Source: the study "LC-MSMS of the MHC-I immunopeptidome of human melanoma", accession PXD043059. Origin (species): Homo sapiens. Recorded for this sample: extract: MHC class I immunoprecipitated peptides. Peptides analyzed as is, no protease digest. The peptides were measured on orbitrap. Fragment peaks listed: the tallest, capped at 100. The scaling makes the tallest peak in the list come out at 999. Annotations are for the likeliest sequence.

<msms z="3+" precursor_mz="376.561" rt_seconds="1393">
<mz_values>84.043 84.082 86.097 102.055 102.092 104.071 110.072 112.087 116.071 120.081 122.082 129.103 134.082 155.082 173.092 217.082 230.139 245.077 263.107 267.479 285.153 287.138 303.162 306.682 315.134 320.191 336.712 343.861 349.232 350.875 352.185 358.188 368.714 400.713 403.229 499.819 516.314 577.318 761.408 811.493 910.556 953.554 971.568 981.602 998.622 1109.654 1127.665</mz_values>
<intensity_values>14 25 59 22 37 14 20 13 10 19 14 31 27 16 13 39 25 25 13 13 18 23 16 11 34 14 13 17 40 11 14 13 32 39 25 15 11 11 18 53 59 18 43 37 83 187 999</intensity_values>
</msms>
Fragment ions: 403.229 is y3 +VER, 516.314 is y4 +I, 336.712 is y5++ +R, 998.622 is y8 +AVR, 499.819 is y8++, 306.682 is b5++, 953.554 is b8 +IVE, 287.138 is y2-NH3, 811.493 is y6-NH3, 910.556 is y7-NH3, 981.602 is y8-NH3, 102.055 is a1, 173.092 is a2, 1127.665 is p, 84.043 is immonium E-H2O, 86.097 is immonium L/I, 112.087 is immonium R-NH3
Candidates:
  EAVRRIVER (99%)
Mods: none; Molecular formula: C47H86N18O14; Theoretical neutral mass: 1126.6571 Da; Intensity explained: 64%; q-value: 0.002; Protein match: Bifunctional coenzyme A synthase (COASY, Q13057); Precursor neutral mass: 1126.661 Da; Order not fixed by the main ion series: A2-R4, V7-E8